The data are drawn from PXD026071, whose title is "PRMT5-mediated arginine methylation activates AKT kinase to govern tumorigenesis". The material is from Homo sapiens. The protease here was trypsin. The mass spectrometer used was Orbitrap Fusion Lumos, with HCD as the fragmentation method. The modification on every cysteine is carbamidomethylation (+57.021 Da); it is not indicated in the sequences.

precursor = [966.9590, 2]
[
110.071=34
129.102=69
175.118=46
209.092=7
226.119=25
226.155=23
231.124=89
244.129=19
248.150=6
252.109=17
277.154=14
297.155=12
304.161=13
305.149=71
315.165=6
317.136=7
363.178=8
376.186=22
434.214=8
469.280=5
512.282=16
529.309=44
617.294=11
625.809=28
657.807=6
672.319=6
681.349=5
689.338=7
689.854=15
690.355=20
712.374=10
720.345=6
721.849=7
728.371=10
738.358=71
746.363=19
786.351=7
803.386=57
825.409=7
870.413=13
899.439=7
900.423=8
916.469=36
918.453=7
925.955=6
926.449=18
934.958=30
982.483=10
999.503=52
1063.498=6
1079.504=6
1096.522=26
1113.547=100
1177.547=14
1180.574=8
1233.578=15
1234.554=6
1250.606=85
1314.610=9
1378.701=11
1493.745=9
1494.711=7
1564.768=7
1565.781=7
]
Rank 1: [Formyl]-YIADKHNM[Oxidation]LGGCPKER [high, 90%]
Modifications: formylation on the N-terminus and oxidation on M8 | Formula: C81H129N25O26S2 | Precursor error: +2.7 ppm | Matched intensity: 66% | Cleavages seen: 13 of 15 | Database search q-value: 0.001 | Source protein: Glutathione S-transferase class-mu 26 kDa isozyme (P08515) | Residues: 74-89 | Species: Schistosoma japonicum
Assignments:
m/z 110.071: imm H
m/z 175.118: y1
m/z 277.154: a2
m/z 304.161: y2
m/z 305.149: b2
m/z 315.165: internal ADK
m/z 376.186: b3
m/z 512.282: y4-17
m/z 529.309: y4
m/z 625.809: y11-64^2
m/z 657.807: y11^2
m/z 672.319: y5-17
m/z 689.338: y5
m/z 689.854: y12-64^2
m/z 690.355: y12-64^2 13C
m/z 721.849: y12^2
m/z 738.358: b6-18
m/z 746.363: y6
m/z 786.351: y7-17
m/z 803.386: y7
m/z 870.413: b7
m/z 899.439: y8-17
m/z 916.469: y8
m/z 934.958: prec-64^2
m/z 999.503: y9-64
m/z 1063.498: y9
m/z 1113.547: y10-64
m/z 1177.547: y10
m/z 1180.574: b11-64
m/z 1250.606: y11-64
m/z 1314.610: y11
m/z 1378.701: y12-64
m/z 1564.768: y14-64
m/z 1565.781: y14-64 13C